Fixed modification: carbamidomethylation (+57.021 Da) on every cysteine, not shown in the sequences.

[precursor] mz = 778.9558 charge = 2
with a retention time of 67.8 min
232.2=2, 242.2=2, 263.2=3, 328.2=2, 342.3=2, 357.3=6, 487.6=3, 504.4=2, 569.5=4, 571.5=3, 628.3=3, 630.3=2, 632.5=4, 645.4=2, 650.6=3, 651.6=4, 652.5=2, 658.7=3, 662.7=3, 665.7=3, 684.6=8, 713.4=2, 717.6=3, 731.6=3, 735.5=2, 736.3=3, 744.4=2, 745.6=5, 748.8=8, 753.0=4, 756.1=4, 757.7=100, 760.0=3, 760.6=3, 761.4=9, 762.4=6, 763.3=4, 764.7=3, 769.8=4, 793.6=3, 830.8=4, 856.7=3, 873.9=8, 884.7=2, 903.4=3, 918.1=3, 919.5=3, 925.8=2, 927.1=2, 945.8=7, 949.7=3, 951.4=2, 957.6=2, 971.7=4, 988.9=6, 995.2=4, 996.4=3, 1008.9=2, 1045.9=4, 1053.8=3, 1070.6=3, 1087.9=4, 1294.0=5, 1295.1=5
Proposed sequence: LQDLVDKLQSK[Carbamyl]VK (0.85)
Mods: carbamylation on K11; Elemental formula: C68H121N19O22; Calculated mass: 1555.8934 Da; Cleavages seen: 8 of 12; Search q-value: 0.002; Source protein: Myosin-1 (Myh1, Q5SX40); Position in protein: 1871-1883; Observed mass: 1555.897 Da; Residues whose order the peaks leave open: L1-Q2, S10-K13
Annotation:
mz,ion
504.4,y_4
632.5,y_5
745.6,y_6
873.9,y_7
988.9,y_8
1087.9,y_9
242.2,b_2
357.3,b_3
569.5,b_5
684.6,b_6
925.8,b_8
1053.8,b_9
856.7,y_7-17
971.7,y_8-17
1294.0,b_11-18
1295.1,b_11-18 M+1

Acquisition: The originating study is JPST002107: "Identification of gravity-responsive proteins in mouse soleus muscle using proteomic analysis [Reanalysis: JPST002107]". Organism: Mus musculus. Digestion was done with trypsin. The instrument was LTQ Orbitrap Elite, and the fragmentation method was CID. The fragment scans are low resolution (about ±0.5 m/z).